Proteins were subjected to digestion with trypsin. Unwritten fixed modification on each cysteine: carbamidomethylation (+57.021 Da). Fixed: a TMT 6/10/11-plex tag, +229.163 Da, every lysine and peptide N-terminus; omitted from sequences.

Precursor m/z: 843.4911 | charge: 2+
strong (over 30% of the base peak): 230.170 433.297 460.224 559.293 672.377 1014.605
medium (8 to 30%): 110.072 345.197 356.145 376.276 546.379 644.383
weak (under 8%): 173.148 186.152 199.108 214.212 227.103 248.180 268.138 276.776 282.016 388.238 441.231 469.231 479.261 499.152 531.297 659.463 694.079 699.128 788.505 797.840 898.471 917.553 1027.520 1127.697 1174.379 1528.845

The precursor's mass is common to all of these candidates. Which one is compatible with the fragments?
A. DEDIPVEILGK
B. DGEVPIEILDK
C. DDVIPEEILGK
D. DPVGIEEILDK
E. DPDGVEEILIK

Which one? C, DDVIPEEILGK. Matches (b and y ions) = 8 for A, 2 for B, 14 for C, 2 for D and 2 for E.

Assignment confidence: very strong, 99%
Identified fragments: 199.108 [PE-CO internal], 227.103 [PE internal], 230.170 [cleaved tag], 345.197 [b1], 356.145 [PEE internal], 376.276 [y1], 433.297 [y2], 460.224 [b2], 469.231 [IPEE internal], 531.297 [a3], 546.379 [y3], 559.293 [b3], 644.383 [a4], 659.463 [y4], 672.377 [b4], 788.505 [y5], 898.471 [b6], 917.553 [y6], 1014.605 [y7], 1027.520 [b7], 1127.697 [y8]